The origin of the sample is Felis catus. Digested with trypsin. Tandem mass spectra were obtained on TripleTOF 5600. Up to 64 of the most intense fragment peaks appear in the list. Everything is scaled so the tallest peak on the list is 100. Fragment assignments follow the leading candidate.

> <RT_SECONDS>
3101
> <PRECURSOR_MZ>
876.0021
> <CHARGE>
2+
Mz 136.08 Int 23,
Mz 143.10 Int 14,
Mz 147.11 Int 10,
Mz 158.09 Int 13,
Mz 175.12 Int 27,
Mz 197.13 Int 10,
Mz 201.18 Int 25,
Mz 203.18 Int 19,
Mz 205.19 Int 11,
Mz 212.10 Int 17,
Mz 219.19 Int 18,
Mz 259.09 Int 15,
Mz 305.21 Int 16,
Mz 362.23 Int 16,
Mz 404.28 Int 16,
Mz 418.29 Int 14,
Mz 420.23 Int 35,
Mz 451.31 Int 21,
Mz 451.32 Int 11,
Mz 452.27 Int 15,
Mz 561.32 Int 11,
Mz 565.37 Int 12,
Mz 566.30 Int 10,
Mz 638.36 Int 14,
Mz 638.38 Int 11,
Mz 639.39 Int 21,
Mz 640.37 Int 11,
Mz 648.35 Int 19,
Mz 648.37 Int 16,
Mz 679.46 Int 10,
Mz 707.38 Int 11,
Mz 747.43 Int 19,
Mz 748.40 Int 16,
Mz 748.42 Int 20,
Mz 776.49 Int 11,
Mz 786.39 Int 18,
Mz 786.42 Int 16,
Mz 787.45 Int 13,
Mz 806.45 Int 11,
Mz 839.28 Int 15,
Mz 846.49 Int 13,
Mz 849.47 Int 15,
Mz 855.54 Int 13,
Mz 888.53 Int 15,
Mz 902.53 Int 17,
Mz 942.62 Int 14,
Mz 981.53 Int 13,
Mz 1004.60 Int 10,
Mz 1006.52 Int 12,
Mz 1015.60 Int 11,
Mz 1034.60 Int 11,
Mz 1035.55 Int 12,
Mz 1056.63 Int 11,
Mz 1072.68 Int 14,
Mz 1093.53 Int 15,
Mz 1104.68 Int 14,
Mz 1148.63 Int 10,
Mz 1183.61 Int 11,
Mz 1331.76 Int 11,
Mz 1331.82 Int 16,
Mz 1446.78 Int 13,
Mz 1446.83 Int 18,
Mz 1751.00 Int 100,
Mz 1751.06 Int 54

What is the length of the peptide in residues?
14 residues in total.

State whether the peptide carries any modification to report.
Modified: yes (an iTRAQ 8-plex tag on the N-terminus).

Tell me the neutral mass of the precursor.
Subtract 1.00728 from the m/z and multiply the result by 2: 1749.990 Da.

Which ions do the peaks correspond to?
175.12 y1
707.38 y7
806.45 y8
1004.60 y10
1331.76 y13
420.23 b1
648.35 b3
747.43 b4
846.49 b5
158.09 y1-17
1751.00 p
305.21 intact tag

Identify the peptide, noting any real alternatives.
(itraq8)-DLDVVVVSVAGAFR
How sure: confident, 99%
Runners-up: none

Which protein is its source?
GB1/RHD3-type G domain-containing protein (ATL3, A0ABI8AGF4), residues 39 to 52.

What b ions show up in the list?
b1, b3, b4 and b5.